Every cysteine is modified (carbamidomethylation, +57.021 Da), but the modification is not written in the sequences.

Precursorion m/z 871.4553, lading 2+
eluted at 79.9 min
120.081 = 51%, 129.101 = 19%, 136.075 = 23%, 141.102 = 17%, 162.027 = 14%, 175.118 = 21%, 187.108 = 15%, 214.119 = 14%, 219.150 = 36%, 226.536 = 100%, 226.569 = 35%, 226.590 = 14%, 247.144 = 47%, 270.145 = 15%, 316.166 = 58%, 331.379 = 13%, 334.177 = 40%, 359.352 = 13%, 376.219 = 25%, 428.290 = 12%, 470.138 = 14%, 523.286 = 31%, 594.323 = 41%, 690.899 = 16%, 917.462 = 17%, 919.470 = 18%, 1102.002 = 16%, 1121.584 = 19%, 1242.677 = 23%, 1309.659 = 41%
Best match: VFSVSTGEELVAFTQK (90%)
Mods: none
Molecular formula: C79H124N18O26
Theoretical neutral mass: 1740.8934 Da
Precursor error: +1.5 ppm
Backbone bonds with an ion: 7 of 15
Precursor neutral mass: 1740.896 Da
Order not shown by the fragments: V1-F2, S5-T6, G7-V11, T14-K16
Fragment ions: [(376.219, "y3"), (523.286, "y4"), (594.323, "y5"), (1121.584, "y10"), (1309.659, "y12"), (247.144, "b2"), (334.177, "b3"), (129.101, "y1-H2O"), (316.166, "b3-H2O"), (219.150, "a2"), (187.108, "int. SV"), (120.081, "immonium F")]

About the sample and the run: The material is from Fomitopsis pinicola. Shotgun proteomics compared the brown-rot fungus Fomitopsis pinicola grown in solid-state culture on pine wood under normoxia (air) and anoxia (nitrogen). The aim was to characterise the molecular changes, including wood-degrading enzymes, induced by each atmosphere. Proteins were proteolysed with trypsin. For these measurements the instrument was Orbitrap Exploris 480.